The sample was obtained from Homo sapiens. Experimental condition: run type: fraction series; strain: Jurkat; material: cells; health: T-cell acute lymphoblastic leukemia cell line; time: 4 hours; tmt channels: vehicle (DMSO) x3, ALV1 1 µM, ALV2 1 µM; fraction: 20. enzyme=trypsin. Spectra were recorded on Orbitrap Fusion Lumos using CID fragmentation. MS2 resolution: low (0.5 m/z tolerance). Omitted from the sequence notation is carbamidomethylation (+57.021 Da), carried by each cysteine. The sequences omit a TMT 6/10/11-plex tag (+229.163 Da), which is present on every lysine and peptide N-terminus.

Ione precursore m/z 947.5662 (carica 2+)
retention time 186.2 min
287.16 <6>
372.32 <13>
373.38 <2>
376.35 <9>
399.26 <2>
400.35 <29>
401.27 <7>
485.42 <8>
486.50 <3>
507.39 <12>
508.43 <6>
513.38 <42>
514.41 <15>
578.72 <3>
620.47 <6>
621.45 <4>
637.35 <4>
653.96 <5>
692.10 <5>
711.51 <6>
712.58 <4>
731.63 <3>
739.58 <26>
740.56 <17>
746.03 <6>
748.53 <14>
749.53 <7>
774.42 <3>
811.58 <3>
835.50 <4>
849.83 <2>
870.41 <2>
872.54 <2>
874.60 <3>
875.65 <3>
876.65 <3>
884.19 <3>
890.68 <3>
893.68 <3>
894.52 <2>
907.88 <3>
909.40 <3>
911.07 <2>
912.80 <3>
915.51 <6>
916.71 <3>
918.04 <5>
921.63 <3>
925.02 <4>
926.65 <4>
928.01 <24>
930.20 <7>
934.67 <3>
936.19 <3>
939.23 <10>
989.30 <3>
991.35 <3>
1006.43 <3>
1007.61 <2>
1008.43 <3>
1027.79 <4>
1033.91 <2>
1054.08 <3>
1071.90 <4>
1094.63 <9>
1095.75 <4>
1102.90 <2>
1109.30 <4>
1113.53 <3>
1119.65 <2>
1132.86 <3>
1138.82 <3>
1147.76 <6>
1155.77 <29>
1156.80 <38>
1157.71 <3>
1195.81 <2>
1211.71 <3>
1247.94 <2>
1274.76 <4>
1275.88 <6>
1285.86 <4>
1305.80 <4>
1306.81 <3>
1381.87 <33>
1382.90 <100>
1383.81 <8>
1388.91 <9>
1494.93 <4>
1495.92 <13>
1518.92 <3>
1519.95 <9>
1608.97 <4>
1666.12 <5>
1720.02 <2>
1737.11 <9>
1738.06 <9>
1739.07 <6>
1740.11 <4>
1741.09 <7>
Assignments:
| m/z | ion |
|---|---|
| 376.35 | y1 |
| 507.39 | y2 |
| 620.47 | y3 |
| 748.53 | y4 |
| 1155.77 | y8 |
| 1381.87 | y10 |
| 1494.93 | y11 |
| 287.16 | b1 |
| 400.35 | b2 |
| 513.38 | b3 |
| 739.58 | b5 |
| 1274.76 | b10 |
| 1518.92 | b12 |
| 926.65 | y6-H2O |
| 372.32 | a2 |
| 485.42 | a3 |
| 711.51 | a5 |
| 401.27 | b2 isotope |
| 514.41 | b3 isotope |
| 749.53 | y4 isotope |
Possible sequences:
  GLLPEPNPVQIMK - 99%
Molecular formula: C81[13C]8H150N18[15N]2O22S
Theoretical neutral mass: 1893.1163 Da
Error: +0.8 ppm
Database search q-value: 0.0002
Source protein: Ribonucleoprotein PTB-binding 2 (RAVER2, Q9HCJ3)
Position in protein: 333-345
Protein's organism: Homo sapiens
Neutral mass: 1893.118 Da
Residues whose order the peaks leave open: P4-E5, P6-V9